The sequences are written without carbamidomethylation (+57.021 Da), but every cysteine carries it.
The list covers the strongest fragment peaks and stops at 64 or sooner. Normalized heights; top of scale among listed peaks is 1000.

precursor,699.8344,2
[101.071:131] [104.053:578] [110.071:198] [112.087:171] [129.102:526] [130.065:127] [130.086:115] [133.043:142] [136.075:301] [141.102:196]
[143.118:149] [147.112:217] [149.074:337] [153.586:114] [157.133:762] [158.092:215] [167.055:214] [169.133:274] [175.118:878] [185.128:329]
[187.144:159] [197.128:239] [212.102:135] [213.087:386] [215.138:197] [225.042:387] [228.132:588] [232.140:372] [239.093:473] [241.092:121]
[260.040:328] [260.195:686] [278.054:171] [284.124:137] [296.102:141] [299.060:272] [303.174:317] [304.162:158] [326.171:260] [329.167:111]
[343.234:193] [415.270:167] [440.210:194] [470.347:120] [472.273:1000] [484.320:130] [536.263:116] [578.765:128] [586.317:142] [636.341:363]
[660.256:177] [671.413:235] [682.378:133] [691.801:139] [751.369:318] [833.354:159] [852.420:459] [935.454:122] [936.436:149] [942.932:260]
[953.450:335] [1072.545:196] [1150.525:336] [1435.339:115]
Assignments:
175.118  y1
232.140  y2
636.341  y5
751.369  y6
852.420  y7
953.450  y8
185.128  b2
158.092  y1-NH3
935.454  y8-H2O
936.436  y8-NH3
157.133  a2
228.132  LGG internal
101.071  imm(Q)
104.053  imm(M)
112.087  imm(R-NH3)
136.075  imm(Y)
Proposed peptide: ALGGM(+15.99)TTDYQIGR (prob. 0.99)
Chemical formula: C58H95N17O21S
Explained intensity: 35%
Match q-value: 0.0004
Protein's organism: Nitrospira moscoviensis

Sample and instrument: Sample species: Nitrospira moscoviensis. Sample conditions: run type: fraction series; strain: M-1; genome: NZ_CP011801.1; material: cells; medium: NOB mineral salts medium with nitrite; setting: membrane bioreactor, steady state; extract: soluble protein fraction, high pH reversed-phase fractionated; fraction: high pH fraction 3. Peptides were produced with trypsin as the protease. Data acquired on Q Exactive.